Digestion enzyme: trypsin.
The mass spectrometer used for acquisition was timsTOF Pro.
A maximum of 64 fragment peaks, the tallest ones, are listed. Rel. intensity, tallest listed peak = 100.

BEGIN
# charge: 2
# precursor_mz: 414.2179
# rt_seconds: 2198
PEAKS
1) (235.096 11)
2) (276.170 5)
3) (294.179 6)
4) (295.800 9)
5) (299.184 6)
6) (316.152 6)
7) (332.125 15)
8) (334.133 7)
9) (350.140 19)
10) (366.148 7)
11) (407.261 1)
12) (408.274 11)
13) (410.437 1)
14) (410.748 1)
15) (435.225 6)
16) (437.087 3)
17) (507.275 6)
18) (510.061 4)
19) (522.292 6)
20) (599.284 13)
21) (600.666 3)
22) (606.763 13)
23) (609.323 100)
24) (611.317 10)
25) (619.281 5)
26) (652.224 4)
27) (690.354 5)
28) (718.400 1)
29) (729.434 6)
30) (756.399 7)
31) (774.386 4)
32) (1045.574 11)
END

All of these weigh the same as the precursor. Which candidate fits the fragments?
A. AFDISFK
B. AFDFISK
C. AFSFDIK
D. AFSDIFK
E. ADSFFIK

Option D: AFSDIFK.

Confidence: 0.99
Ions assigned:
| m/z | ion |
|---|---|
| 294.179 | y2 |
| 407.261 | y3 |
| 522.292 | y4 |
| 609.323 | y5 |
| 756.399 | y6 |
| 276.170 | y2-H2O |
| 316.152 | internal SDI |